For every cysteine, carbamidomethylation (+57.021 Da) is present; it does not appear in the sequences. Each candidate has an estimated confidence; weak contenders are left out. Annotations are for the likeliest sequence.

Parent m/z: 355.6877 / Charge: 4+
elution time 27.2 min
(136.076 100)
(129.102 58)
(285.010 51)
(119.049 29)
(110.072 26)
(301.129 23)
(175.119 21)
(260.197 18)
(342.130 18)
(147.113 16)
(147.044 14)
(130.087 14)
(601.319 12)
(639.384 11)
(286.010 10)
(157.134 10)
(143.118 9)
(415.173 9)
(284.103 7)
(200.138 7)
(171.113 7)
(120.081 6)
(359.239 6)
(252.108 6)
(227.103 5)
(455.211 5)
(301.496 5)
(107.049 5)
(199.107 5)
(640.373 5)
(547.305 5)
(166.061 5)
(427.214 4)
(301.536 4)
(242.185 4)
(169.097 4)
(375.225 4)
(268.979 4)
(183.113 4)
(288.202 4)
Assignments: 110.072 [imm H], 129.102 [y1-H2O], 130.087 [y1-NH3], 136.076 [imm Y], 147.113 [y1], 242.185 [y2-H2O], 260.197 [y2], 342.130 [internal PED], 375.225 [y3], 415.173 [internal YHN], 455.211 [internal PEDL], 547.305 [y9++], 601.319 [y5]
Possible sequences:
- YYHNIKPEDLK [tentative]
- YYHNLKPEDLK [tentative]

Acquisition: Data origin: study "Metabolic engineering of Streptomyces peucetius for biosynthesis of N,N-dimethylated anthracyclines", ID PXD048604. The biological material was derived from Streptomyces peucetius subsp. caesius. Cleavage enzyme: trypsin. Which instrument and fragmentation? Q Exactive HF and HCD.